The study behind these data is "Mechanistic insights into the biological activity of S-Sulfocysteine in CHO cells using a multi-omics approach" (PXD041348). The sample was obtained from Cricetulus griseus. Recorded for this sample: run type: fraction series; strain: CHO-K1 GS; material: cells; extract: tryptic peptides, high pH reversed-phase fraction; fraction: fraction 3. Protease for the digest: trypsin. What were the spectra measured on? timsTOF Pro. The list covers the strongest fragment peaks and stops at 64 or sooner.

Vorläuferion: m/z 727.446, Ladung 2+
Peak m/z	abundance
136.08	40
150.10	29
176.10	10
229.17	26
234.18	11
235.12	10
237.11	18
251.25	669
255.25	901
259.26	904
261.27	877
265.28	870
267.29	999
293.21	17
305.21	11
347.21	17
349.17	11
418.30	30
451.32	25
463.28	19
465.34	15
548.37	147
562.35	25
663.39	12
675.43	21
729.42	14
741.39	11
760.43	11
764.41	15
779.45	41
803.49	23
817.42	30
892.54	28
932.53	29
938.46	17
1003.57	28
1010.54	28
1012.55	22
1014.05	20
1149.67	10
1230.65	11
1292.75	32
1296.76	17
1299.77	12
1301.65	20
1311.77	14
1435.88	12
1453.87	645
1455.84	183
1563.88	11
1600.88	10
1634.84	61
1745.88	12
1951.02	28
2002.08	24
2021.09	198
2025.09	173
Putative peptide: [TMTpro]-GTVLQEAK[TMTpro] (fairly confident, 90%)
Modifications: a TMTpro tag on the N-terminus and a TMTpro tag on K8; Elemental formula: C52[13C]14H114N12[15N]4O19; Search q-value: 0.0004; Source protein: Scavenger receptor class B member 1 (SCARB1, Q60417); Protein's organism: Cricetulus griseus; Precursor neutral mass: 1452.877 Da; Residues the ladder does not order: G1-T2
Peak identities: p at 1453.87, y4 at 779.45, b6 at 932.53, y5 at 892.54, b7 at 1003.57, y1 at 451.32, b3 at 562.35, b5 at 803.49, b4 at 675.43, b2 at 463.28, intact tag at 305.21